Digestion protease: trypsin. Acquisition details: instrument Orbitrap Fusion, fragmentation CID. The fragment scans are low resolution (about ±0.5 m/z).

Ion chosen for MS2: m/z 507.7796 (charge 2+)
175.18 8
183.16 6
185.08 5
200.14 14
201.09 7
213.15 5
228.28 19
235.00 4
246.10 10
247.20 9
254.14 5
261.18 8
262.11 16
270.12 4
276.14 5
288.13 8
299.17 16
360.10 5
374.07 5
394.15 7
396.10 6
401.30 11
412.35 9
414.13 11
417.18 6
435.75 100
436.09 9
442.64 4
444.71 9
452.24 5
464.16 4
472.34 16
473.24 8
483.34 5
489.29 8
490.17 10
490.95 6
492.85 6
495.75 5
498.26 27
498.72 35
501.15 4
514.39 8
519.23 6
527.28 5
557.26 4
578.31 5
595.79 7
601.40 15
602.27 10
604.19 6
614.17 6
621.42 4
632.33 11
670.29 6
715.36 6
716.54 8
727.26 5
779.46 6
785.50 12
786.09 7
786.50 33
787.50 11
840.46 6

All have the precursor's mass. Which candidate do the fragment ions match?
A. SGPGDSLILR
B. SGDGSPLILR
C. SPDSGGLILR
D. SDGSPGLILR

A.

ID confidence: confident, 99%
Fragment matches: y1 = 175.18; y2 = 288.13; b4 = 299.17; b5-18 = 396.10; y3 = 401.30; b5 = 414.13; y8^2+ = 435.75; prec-18^2+ = 498.72; b6 = 501.15; y4 = 514.39; y5 = 601.40; y6 = 716.54; b9 = 840.46